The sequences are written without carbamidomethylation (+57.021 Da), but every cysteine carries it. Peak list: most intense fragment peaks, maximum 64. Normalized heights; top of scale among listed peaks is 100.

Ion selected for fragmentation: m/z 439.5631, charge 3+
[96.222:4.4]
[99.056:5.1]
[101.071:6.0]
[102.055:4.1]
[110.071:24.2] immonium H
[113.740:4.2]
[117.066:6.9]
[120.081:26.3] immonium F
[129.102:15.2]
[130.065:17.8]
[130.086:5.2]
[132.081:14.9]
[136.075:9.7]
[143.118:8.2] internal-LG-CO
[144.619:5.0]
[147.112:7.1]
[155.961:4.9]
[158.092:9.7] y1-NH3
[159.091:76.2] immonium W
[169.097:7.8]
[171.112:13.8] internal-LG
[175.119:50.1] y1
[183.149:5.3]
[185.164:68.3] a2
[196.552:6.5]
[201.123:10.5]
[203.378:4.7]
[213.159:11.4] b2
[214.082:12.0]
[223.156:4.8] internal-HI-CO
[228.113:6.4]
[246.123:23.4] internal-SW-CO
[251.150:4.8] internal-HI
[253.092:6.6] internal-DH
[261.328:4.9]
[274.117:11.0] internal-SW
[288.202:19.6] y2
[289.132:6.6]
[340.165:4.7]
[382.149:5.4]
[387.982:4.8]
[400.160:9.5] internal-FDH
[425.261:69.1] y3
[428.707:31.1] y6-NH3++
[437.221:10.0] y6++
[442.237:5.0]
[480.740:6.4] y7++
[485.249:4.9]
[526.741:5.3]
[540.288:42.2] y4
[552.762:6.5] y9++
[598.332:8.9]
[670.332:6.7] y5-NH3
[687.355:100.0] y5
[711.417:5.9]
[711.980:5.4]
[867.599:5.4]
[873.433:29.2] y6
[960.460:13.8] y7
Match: VLGSSWFDHIR - near certain
Modified residues: none | Calculated mass: 1315.6673 Da | Precursor error: +0.1 ppm | Matched intensity: 75% | Cleavages seen: 8 of 10 | Protein match: Sulfotransferase (LOC115575714, A0A671Z0J8) | Residues: 159-169

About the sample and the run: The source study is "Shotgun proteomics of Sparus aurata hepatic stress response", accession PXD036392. Source species: Sparus aurata. Experimental condition: material: liver; trial: overcrowding; time: 54 days. Proteolytic enzyme: trypsin. Measured on Q Exactive.